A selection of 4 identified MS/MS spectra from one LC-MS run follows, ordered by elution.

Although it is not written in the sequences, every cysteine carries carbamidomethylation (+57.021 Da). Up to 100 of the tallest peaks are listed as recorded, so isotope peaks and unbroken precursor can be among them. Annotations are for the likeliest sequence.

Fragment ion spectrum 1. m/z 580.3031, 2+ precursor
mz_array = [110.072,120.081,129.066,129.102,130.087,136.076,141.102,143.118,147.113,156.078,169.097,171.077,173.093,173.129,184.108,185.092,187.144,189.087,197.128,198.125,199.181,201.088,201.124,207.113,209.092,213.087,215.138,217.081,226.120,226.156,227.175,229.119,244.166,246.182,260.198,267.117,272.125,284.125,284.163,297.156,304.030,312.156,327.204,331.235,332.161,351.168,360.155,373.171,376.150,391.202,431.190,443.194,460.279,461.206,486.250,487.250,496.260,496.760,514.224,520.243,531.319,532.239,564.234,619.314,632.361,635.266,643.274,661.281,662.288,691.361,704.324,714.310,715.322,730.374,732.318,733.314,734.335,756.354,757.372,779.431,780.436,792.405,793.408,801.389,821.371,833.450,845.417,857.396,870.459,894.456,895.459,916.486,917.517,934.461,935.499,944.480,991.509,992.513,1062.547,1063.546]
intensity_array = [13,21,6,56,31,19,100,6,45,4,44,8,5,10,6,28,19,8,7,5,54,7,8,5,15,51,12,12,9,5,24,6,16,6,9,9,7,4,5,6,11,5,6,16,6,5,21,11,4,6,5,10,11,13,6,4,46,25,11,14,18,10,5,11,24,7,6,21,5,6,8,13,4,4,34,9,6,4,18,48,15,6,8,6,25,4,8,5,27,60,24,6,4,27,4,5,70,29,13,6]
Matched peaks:
y1: 147.113
y2: 260.198
y3: 331.235
y4: 460.279
y5: 531.319
y6: 632.361
y7: 779.431
y8: 894.456
y9: 991.509
y9++: 496.260
y10: 1062.547
b2: 169.097
y1-H2O: 129.102
y1-NH3: 130.087
a2: 141.102
internal AEA: 272.125
internal APD: 284.125
internal PDF: 360.155
internal TAEA: 373.171
internal APDF: 431.190
internal PDFT: 461.206
internal PDFTA: 532.239
internal PDFTAE: 661.281
imm(F): 120.081
y9++ isotope: 496.760
internal PDFTAE isotope: 662.288
y7 isotope: 780.436
y8 isotope: 895.459
y9 isotope: 992.513
y10 isotope: 1063.546
Top hit: PAPDFTAEAIK (confidence 99%)
Theoretical neutral mass: 1158.5921 Da
Protein: 26 kDa antigen (ahpC, A0AAI8QGK0)
Precursor neutral mass: 1158.592 Da

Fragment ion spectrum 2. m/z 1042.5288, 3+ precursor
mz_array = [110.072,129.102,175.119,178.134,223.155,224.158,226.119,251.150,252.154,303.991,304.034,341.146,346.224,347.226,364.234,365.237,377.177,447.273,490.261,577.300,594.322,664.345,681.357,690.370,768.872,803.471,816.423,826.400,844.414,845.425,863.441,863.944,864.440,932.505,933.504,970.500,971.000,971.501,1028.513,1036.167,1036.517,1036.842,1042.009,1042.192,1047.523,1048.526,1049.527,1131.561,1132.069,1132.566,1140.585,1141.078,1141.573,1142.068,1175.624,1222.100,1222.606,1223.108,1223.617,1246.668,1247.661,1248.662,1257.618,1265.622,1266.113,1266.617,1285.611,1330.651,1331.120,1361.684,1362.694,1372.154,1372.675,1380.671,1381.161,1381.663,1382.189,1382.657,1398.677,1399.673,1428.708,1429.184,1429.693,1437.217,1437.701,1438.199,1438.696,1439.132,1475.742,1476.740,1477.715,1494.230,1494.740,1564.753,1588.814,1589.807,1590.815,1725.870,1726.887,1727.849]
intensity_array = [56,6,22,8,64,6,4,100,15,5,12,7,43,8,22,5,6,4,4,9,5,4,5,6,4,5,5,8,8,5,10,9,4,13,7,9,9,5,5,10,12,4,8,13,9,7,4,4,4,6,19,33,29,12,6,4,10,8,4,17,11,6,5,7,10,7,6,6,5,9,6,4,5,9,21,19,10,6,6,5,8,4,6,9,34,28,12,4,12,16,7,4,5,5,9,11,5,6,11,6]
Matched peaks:
y1: 175.119
y3: 377.177
y4: 490.261
y5: 577.300
y6: 690.370
y7: 803.471
y8: 932.505
y9: 1047.523
y10: 1175.624
y11: 1246.668
y12: 1361.684
y13: 1475.742
y14: 1588.814
y15: 1725.870
y15++: 863.441
y17++: 970.500
y20++: 1140.585
y21++: 1222.100
y22++: 1265.622
y24++: 1380.671
y25++: 1437.217
b2: 251.150
b3: 364.234
b5: 594.322
b6: 681.357
b7: 844.414
b11: 1285.611
b12: 1398.677
y20-H2O++: 1131.561
y24-NH3++: 1372.154
y25-NH3++: 1428.708
b3-H2O: 346.224
b4-H2O: 447.273
b7-H2O: 826.400
a2: 223.155
a7: 816.423
precursor-NH3+++: 1036.167
internal PQ: 226.119
internal PQD: 341.146
imm(H): 110.072
a2 isotope: 224.158
b2 isotope: 252.154
b3-H2O isotope: 347.226
b3 isotope: 365.237
b7 isotope: 845.425
y15++ isotope: 863.944
y15++ 2nd isotope: 864.440
y8 isotope: 933.504
y17++ isotope: 971.000
y17++ 2nd isotope: 971.501
y9 isotope: 1048.526
y9 2nd isotope: 1049.527
y20-H2O++ isotope: 1132.069
y20-H2O++ 2nd isotope: 1132.566
y20++ isotope: 1141.078
y20++ 2nd isotope: 1141.573
y20++ 3rd isotope: 1142.068
y21++ isotope: 1222.606
y21++ 2nd isotope: 1223.108
y21++ 3rd isotope: 1223.617
y11 isotope: 1247.661
y11 2nd isotope: 1248.662
y12 isotope: 1362.694
y24++ isotope: 1381.161
y24++ 2nd isotope: 1381.663
b12 isotope: 1399.673
y13 isotope: 1476.740
y14 isotope: 1589.807
y14 2nd isotope: 1590.815
y15 isotope: 1726.887
Top hit: HLITESYPQDTLHLNDAKDEILSLSDR via the M+2 peak (confidence 99%)
Theoretical neutral mass: 3122.5520 Da
Precursor neutral mass: 3124.565 Da (M+2 peak)

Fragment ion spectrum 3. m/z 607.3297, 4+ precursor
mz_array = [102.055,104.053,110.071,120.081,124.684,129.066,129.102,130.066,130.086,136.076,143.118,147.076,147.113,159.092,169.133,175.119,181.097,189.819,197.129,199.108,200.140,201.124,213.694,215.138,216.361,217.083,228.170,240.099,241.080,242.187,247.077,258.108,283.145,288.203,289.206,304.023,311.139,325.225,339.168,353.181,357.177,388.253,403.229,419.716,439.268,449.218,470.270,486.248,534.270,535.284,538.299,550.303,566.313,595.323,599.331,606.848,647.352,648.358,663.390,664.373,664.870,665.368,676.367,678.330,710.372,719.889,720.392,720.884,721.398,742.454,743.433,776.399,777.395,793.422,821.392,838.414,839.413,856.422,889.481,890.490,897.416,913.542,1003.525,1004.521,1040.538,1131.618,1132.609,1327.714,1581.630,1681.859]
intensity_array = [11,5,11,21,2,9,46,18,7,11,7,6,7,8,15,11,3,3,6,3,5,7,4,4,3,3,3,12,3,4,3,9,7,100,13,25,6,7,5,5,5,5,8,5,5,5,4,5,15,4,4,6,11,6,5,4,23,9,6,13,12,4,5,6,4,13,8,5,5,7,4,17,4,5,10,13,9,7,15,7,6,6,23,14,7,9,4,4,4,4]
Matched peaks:
y1: 175.119
y2: 288.203
y3: 403.229
y4: 534.270
y5: 647.352
y6: 776.399
y7: 889.481
y8: 1003.525
y9: 1131.618
y9++: 566.313
y11++: 664.373
b2: 258.108
y12-H2O++: 719.889
b2-H2O: 240.099
b2-NH3: 241.080
b3-H2O: 353.181
b5-H2O: 595.323
b7-H2O: 838.414
b7-H2O++: 419.716
a1: 102.055
internal PV-CO: 169.133
internal PV: 197.129
internal VK: 228.170
internal LK: 242.187
internal PVK: 325.225
internal NIE-H2O: 339.168
internal NIE: 357.177
internal PVKN: 439.268
internal KNWG: 486.248
imm(M): 104.053
imm(W): 159.092
y2 isotope: 289.206
y5 isotope: 648.358
y11++ isotope: 664.870
y11++ 2nd isotope: 665.368
y12-H2O++ isotope: 720.392
b7-H2O isotope: 839.413
y7 isotope: 890.490
y8 isotope: 1004.521
Top hit: EQLKNWGIEPVKNIELMDIR via the M+1 peak (confidence 99%)
Theoretical neutral mass: 2424.2835 Da
Precursor neutral mass: 2425.290 Da (M+1 peak)

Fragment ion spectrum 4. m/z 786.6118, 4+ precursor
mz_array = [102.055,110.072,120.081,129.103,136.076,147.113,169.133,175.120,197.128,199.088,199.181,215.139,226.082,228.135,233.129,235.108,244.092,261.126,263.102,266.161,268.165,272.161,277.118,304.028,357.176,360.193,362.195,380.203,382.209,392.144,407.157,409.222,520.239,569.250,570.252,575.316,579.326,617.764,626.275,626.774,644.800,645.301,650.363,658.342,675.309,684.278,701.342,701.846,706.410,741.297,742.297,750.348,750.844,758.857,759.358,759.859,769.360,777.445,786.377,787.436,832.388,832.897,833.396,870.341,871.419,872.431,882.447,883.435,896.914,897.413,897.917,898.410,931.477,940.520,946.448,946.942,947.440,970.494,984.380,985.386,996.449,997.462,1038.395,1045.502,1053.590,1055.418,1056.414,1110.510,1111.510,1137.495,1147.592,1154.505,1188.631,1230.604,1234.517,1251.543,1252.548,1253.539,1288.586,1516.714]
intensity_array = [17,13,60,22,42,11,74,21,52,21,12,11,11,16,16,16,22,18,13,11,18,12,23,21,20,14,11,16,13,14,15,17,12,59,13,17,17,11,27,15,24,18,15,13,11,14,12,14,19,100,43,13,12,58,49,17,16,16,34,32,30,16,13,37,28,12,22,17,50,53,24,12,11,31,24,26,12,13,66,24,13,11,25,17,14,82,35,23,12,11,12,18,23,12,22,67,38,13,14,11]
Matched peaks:
y1: 175.120
y3: 409.222
y4: 569.250
y5: 684.278
y6: 741.297
y7: 870.341
y8: 984.380
y9: 1055.418
y10: 1154.505
y11: 1251.543
y11++: 626.275
b2: 266.161
b3: 380.203
b6: 769.360
b7: 882.447
b8: 1045.502
b10: 1288.586
b10++: 644.800
b11++: 701.342
b12: 1516.714
b12++: 758.857
b13++: 832.388
b14++: 896.914
b15++: 946.448
y9-NH3: 1038.395
y11-NH3: 1234.517
y11-NH3++: 617.764
b3-H2O: 362.195
b12-NH3++: 750.348
internal VP-CO: 169.133
internal VP: 197.128
internal NE-H2O: 226.082
internal YA: 235.108
internal NE: 244.092
internal DF: 263.102
internal PVA: 268.165
internal FE: 277.118
internal NEL: 357.176
internal PVAN: 382.209
internal DFE: 392.144
internal YNE: 407.157
internal ELYN: 520.239
imm(E): 102.055
imm(H): 110.072
imm(F): 120.081
imm(Y): 136.076
y4 isotope: 570.252
y11++ isotope: 626.774
b10++ isotope: 645.301
b11++ isotope: 701.846
y6 isotope: 742.297
b12-NH3++ isotope: 750.844
b12++ isotope: 759.358
b12++ 2nd isotope: 759.859
b13++ isotope: 832.897
b13++ 2nd isotope: 833.396
b14++ isotope: 897.413
b14++ 2nd isotope: 897.917
b15++ isotope: 946.942
b15++ 2nd isotope: 947.440
y8 isotope: 985.386
y9 isotope: 1056.414
y11 isotope: 1252.548
Top hit: KHNPYELYNELDFEVPVANEGDCYAR via the M+1 peak (confidence 99%)
Theoretical neutral mass: 3141.4138 Da
Protein: NADH-quinone oxidoreductase subunit D (nuoD, A0AAI8MLP0)
Precursor neutral mass: 3142.418 Da (M+1 peak)

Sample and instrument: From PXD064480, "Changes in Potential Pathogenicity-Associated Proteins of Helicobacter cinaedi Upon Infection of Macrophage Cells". Sample origin: Helicobacter cinaedi CCUG 18818 = ATCC BAA-847. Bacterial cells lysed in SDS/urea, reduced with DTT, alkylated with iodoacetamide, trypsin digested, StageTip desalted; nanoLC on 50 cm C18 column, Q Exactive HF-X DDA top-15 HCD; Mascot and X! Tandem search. Recorded for this sample: strain: ATCC BAA-847. Digested with trypsin.